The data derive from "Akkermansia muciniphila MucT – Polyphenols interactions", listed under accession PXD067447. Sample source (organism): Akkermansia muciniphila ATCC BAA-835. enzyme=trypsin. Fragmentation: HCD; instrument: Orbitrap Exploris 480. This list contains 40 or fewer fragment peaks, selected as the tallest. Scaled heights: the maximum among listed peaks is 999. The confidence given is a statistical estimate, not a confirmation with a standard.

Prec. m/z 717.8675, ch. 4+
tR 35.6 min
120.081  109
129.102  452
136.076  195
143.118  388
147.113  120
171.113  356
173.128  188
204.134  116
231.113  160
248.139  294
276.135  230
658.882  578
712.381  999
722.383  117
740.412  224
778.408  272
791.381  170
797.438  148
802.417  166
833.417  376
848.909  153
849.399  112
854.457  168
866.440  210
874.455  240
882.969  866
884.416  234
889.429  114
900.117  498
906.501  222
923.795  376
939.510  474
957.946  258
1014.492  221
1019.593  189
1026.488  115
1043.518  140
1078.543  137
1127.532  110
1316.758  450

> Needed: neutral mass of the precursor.
Subtract 1.00728 from the m/z and multiply the result by 4: 2867.441 Da.

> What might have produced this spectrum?
VATVDVQKLFADYYKTHEAQAEVDK
Reliability: confident, 99%

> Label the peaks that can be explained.
y1 (147.113) | y8 (889.429) | y9 (1026.488) | y10 (1127.532) | y13^2 (791.381) | y14^2 (848.909) | y15^2 (884.416) | y16^2 (957.946) | y17^2 (1014.492) | y18^2 (1078.543) | y21^3 (833.417) | y22^3 (866.440) | y23^3 (900.117) | y24^3 (923.795) | b2 (171.113) | y1-H2O (129.102) | a2 (143.118) | F immonium (120.081) | Y immonium (136.076)
Probably mixed in: QFIGNNYPTVLKFDGLAAGK [z=3] - y2 (204.134) | b2 (276.135) | y8 (778.408) | y9 (906.501) | y10 (1019.593) | y13 (1316.758)